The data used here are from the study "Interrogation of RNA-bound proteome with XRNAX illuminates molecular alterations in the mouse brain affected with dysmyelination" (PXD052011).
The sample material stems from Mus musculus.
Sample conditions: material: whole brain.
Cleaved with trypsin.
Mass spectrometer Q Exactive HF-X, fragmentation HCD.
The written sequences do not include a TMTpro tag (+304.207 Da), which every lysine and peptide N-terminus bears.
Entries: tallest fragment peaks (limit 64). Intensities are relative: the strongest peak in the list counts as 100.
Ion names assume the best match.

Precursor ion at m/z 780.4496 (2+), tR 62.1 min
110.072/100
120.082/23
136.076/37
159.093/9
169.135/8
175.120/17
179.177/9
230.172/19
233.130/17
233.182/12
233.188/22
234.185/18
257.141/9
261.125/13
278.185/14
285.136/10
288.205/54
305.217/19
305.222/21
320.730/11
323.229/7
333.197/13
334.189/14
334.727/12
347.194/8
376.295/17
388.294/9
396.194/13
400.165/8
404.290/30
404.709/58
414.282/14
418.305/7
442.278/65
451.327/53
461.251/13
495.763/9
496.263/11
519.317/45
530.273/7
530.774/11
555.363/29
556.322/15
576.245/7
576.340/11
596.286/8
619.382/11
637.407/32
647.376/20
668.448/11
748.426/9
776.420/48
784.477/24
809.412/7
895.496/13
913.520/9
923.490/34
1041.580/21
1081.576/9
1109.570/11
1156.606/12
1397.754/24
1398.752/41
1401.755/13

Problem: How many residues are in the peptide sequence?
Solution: 8 residues long.

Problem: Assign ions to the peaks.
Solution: 451.327 = y1 +K, 637.407 = y2 +W, 784.477 = y3 +F, 913.520 = y4 +E, 1041.580 = y6 +GA, 1156.606 = y7 +D, 404.290 = b1 +V, 519.317 = b2 +D, 576.340 = b3 +G, 647.376 = b4 +A, 776.420 = b5 +E, 923.490 = b6 +F, 1109.570 = b7 +W, 376.295 = a1, 619.382 = a4, 748.426 = a5, 895.496 = a6, 1081.576 = a7, 120.082 = imm(F), 159.093 = imm(W), 305.217 = whole tag

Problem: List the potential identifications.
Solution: VDGAEFWK
Conf.: 99%

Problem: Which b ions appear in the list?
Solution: b1, b2, b3, b4, b5, b6 and b7.